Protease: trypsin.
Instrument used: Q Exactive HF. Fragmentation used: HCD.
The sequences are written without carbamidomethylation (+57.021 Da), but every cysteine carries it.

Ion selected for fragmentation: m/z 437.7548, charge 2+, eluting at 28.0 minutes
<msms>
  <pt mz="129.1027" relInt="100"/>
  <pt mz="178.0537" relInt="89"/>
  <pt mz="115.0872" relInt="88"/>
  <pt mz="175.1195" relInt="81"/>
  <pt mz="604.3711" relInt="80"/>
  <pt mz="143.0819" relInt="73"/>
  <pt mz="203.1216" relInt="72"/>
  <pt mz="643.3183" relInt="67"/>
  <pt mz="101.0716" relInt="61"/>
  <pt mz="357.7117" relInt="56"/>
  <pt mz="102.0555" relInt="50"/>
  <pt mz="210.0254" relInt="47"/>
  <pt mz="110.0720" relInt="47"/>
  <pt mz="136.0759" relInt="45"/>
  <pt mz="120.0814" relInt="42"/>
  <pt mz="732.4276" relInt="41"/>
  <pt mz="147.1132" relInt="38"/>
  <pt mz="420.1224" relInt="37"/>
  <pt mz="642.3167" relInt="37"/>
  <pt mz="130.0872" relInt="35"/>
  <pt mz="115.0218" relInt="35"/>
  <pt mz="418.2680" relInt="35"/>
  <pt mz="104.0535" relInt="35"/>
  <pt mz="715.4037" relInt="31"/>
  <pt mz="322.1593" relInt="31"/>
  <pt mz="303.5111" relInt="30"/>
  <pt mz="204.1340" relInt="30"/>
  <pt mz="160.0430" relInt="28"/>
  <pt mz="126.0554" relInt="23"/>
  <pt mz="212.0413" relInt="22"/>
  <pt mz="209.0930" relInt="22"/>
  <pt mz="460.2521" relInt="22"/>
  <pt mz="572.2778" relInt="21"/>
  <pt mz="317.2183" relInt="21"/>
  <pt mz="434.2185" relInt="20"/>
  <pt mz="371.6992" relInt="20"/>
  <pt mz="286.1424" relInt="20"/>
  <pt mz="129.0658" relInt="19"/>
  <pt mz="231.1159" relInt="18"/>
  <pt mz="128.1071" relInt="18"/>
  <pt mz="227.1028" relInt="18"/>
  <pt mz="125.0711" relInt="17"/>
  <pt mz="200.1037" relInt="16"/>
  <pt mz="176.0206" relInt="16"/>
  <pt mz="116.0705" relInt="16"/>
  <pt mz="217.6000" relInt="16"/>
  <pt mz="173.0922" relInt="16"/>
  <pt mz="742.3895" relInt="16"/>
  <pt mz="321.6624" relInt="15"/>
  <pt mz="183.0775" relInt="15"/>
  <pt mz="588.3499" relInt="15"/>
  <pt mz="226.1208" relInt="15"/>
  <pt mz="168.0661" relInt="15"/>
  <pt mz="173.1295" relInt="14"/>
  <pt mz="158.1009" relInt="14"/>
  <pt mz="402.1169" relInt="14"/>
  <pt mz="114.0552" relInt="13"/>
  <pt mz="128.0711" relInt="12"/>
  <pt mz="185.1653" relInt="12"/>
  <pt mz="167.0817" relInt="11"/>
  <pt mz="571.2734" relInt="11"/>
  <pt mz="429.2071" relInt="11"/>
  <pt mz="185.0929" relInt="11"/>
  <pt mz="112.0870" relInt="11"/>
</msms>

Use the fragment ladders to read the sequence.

Since the precursor at m/z 437.7548 has charge 2+, its neutral mass is 873.495 Da.

Reading the y ions from the C-terminus, with water plus a proton (19.018) as the start:
y1 147.1132: +128.0954 = K
y2 204.1340: +57.0208 = G
y3 317.2183: +113.0843 = L/I
y4 418.2680: +101.0497 = T
y6 604.3711: +186.1031 = a gap that may be S + V (this step gives no order)
y7 732.4276: +128.0565 = Q
Mass difference, last y ion to MH+: 142.07 = possibly A + A

That gives {142.07}Q{186.1031}TLGK; these steps do not settle the rest. L is written for L/I.

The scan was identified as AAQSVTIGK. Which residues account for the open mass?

142.07 Da is AA, whose residues add up to 142.074.
186.1031 Da is SV, whose residues add up to 186.100.
Peptide mass: 873.492 Da (calculated).

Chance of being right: 99%
Interpreted peaks: 147.1132 y(1); 204.1340 y(2); 317.2183 y(3); 418.2680 y(4); 604.3711 y(6); 732.4276 y(7); 143.0819 b(2); 129.1027 y(1)-18; 130.0872 y(1)-17; 715.4037 y(7)-17; 357.7117 y(7)-18^2; 125.0711 b(2)-18; 115.0872 a(2); 101.0716 imm Q